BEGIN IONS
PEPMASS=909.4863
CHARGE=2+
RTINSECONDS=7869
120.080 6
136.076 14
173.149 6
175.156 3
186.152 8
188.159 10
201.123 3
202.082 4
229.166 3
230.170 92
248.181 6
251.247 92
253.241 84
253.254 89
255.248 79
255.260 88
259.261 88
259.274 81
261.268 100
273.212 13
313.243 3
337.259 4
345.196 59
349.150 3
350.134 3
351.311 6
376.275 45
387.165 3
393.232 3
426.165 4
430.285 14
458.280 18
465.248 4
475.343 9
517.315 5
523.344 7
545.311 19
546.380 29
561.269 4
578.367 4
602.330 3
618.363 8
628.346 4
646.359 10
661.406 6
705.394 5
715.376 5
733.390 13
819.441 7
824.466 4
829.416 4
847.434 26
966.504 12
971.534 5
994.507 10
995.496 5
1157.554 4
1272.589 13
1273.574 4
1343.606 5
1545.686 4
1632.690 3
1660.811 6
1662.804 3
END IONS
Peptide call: [TMT6plex]-DLSTSNFYDAVK[TMT6plex]
Match probability: 99%
Calculated mass: 1816.9613 Da
Mass error: -1.8 ppm
Matched intensity: 35%
Bonds covered: 11 of 11
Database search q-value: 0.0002
Organism: Mytilus galloprovincialis
Observed mass: 1816.958 Da
What each peak is: imm(F) 120.080; imm(Y) 136.076; whole tag 230.170; b1 345.196; SNF internal 349.150; YDA internal 350.134; y1 376.275; FYD internal 426.165; a2 430.285; b2 458.280; y2 475.343; a3 517.315; b3 545.311; y3 546.380; a4 618.363; b4-H2O 628.346; b4 646.359; y4 661.406; a5 705.394; b5-H2O 715.376; b5 733.390; a6 819.441; y5 824.466; b6-H2O 829.416; b6 847.434; a7 966.504; y6 971.534; b7 994.507; b8 1157.554; b9 1272.589

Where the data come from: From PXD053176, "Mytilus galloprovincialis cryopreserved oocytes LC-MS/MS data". The sample analysed here came from Mytilus galloprovincialis. Sample details: material: oocytes; multiplexed conditions: seawater control, DMSO 1.5 M, ethylene glycol 1.5 M, each cryoprotectant with flash freezing or monitored slow freezing; fraction: 5. The peptides result from digestion with trypsin. The instrument used was LTQ Orbitrap Elite.